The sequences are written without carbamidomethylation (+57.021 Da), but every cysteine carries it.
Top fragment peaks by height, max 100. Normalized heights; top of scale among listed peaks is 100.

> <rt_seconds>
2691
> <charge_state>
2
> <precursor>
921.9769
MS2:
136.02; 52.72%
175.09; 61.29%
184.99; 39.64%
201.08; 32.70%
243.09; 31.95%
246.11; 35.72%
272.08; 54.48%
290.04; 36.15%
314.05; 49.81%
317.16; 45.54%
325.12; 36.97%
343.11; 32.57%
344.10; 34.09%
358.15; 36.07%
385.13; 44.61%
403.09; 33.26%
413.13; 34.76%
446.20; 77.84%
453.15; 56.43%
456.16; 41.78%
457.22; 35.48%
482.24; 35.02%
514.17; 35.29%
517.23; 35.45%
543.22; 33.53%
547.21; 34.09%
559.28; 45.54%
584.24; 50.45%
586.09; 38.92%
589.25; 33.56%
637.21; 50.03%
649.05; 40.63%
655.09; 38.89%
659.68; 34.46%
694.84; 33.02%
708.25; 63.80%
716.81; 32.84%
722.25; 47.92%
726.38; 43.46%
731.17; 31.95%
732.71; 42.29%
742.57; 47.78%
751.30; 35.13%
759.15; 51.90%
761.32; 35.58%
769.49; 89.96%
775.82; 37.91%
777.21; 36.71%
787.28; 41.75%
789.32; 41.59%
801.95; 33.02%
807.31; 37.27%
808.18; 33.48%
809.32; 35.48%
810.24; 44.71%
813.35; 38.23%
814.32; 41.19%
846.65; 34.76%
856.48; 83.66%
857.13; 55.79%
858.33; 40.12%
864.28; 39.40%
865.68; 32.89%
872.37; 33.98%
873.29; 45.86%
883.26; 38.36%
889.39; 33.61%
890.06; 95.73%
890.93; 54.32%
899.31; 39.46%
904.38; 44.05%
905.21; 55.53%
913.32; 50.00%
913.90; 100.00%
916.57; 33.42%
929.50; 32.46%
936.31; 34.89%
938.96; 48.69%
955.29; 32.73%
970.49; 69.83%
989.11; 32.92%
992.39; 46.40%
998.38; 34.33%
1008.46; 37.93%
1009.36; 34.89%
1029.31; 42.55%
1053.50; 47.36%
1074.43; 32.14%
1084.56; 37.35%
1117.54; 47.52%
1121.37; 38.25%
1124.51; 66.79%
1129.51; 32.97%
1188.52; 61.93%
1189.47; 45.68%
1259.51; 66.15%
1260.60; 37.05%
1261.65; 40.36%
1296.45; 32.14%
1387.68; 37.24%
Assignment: AIEAAQAAM(ox)NSPLLEAAR
Reliability: 50%
Close rivals: ALEAAQAAM(ox)NSPLLEAAR (prob. 50%)
Precursor neutral mass: 1841.939 Da
Fragment matches (first sequence):
175.09: y1
246.11: y2
314.05: b3
317.16: y3
385.13: b4
446.20: y4
456.16: b5
559.28: y5
584.24: b6
726.38: b8
769.49: y7
856.48: y8
873.29: b9
970.49: y9
1074.43: b11
1117.54: y10
1188.52: y11
1189.47: y11 M+1
1259.51: y12
1260.60: y12 M+1
1387.68: y13

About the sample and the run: The sample: organism: marine plankton community; material: filtered near-surface seawater particles. The protease used was trypsin. The instrument in this experiment was Orbitrap Fusion. Expect fragment mass errors of up to 0.5 m/z.